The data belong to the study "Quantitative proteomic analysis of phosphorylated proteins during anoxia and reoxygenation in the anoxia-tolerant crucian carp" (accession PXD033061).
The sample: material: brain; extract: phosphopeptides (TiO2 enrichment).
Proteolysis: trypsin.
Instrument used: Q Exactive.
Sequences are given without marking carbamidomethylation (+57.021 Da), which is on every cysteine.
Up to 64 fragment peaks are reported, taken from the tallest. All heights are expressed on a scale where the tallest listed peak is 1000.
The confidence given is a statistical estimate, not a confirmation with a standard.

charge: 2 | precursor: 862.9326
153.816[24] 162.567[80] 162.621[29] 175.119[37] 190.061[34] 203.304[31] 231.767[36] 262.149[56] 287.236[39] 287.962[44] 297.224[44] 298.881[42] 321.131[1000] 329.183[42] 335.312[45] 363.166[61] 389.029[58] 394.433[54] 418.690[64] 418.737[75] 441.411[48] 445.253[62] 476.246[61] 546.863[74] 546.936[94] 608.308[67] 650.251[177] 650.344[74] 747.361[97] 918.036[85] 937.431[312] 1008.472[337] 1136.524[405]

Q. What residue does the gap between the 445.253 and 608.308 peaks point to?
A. The observed gap, 163.055, agrees with the residue mass of tyrosine (Y), 163.063.

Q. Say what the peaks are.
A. 175.119 -> y1, 445.253 -> y4, 608.308 -> y5, 937.431 -> y8, 1008.472 -> y9, 1136.524 -> y10, 329.183 -> b3, 476.246 -> b4, 363.166 -> SQF internal

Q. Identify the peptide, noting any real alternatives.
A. ISQFLQAAEEYGVNR
Confidence: high
Other candidates: none found

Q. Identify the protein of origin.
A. Transgelin-3 (LOC113086300, A0A6P6NQB0, Carassius auratus), residues 97 to 111.

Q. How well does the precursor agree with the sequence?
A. That is an error of -1.3 ppm, since the calculated m/z is 862.9338.

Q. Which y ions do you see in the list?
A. y1, y4, y5, y8, y9 and y10.